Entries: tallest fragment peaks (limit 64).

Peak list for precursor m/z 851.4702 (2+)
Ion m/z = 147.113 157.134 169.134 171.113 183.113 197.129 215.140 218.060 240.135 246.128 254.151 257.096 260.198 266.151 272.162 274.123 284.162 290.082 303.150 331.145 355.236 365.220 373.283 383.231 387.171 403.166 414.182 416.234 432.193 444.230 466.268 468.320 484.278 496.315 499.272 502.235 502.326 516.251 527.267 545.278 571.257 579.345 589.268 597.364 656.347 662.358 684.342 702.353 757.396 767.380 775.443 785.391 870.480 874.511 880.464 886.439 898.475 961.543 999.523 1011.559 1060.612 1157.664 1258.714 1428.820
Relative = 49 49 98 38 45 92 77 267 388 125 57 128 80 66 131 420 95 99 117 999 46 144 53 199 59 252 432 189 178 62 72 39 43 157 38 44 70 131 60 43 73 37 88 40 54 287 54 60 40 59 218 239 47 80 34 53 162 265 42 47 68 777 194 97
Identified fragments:
147.113 y1
169.134 internal-PV-CO
171.113 internal-GL
197.129 internal-PV
215.140 internal-LT
218.060 internal-C(+57.02)G
246.128 a2
254.151 internal-GLT-H2O
260.198 y2
266.151 internal-PVS-H2O
272.162 internal-GLT
274.123 b2
284.162 internal-PVS
290.082 internal-C(+57.02)E
303.150 a3
331.145 b3
373.283 y3
383.231 internal-PVSV
403.166 internal-IC(+57.02)E
416.234 a4
432.193 internal-C(+57.02)GLT
444.230 b4
496.315 internal-PVSVI
502.235 internal-VIC(+57.02)E
502.326 y4
516.251 internal-IC(+57.02)EI
527.267 b5-H2O
545.278 b5
656.347 internal-PVSVIC(+57.02)
662.358 y5
775.443 y6
874.511 y7
961.543 y8
1060.612 y9
1157.664 y10
1258.714 y11
1428.820 y13
Candidates:
1. IC(+57.02)GLTPVSVIC(+57.02)EILK (confidence 99%)
Chemical formula: C75H132N18O22S2
Calculated mass: 1700.9205 Da
Matched intensity: 71%
Bonds covered: 13 of 14
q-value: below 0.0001
Protein match: Riboflavin biosynthesis protein RibBA (ribA, D5RAX5)
Location: 152-166
Protein's organism: Fusobacterium nucleatum
Precursor neutral mass: 1700.926 Da
Residues the ladder does not order: I1-C2

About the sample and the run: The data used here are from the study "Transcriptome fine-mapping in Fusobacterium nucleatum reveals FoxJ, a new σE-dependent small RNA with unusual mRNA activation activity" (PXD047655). Material from Fusobacterium nucleatum subsp. nucleatum ATCC 23726 was analysed. The sample: strain: ATCC 23726; material: cells; genome: NZ_CP028109.1. The digest was prepared with trypsin. Instrument used: Orbitrap Fusion. Fragmentation used: HCD.